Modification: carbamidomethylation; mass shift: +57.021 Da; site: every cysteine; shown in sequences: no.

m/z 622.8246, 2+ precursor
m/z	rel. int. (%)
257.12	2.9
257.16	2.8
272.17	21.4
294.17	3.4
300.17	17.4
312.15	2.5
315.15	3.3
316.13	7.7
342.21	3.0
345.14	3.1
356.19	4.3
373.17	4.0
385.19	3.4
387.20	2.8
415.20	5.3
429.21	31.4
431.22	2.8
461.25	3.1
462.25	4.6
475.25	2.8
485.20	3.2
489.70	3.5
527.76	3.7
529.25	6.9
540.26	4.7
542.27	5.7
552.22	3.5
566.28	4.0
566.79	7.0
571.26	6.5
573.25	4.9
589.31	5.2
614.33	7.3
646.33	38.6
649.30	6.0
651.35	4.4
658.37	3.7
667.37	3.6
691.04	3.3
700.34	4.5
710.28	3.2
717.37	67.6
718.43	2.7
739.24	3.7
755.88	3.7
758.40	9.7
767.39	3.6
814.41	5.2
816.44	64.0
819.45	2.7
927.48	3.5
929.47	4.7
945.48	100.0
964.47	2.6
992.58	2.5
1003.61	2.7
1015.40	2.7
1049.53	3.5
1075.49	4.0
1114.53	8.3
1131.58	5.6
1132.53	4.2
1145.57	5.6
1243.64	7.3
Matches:
#1 LWEVAGQWQK	99%
Modified residues: none
Formula: C59H85N15O15
Calculated monoisotopic mass: 1243.6350 Da
Error: -0.2 ppm
Explained intensity: 66%
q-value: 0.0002
Protein: Protein phosphatase 1F (PPM1F, P49593)
Organism: Homo sapiens
Precursor neutral mass: 1243.635 Da
Residues the ladder does not order: W8-K10
Peak identities: AGQ internal 257.12, y2-H2O 257.16, a2 272.17, b2 300.17, VAGQ internal 356.19, WEV internal 415.20, b3 429.21, y3 461.25, y9++ 566.28, y4 589.31, y5 646.33, y6-NH3 700.34, y6 717.37, y7 816.44, y8-H2O 927.48, y8 945.48, y9-NH3 1114.53

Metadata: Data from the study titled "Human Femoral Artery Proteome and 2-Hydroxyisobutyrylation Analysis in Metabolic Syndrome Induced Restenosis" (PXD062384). This one is from Homo sapiens. Protein cleavage by trypsin. The spectra were recorded on timsTOF Pro. Where isotope peaks gave a fragment's charge, it was converted to its singly charged m/z.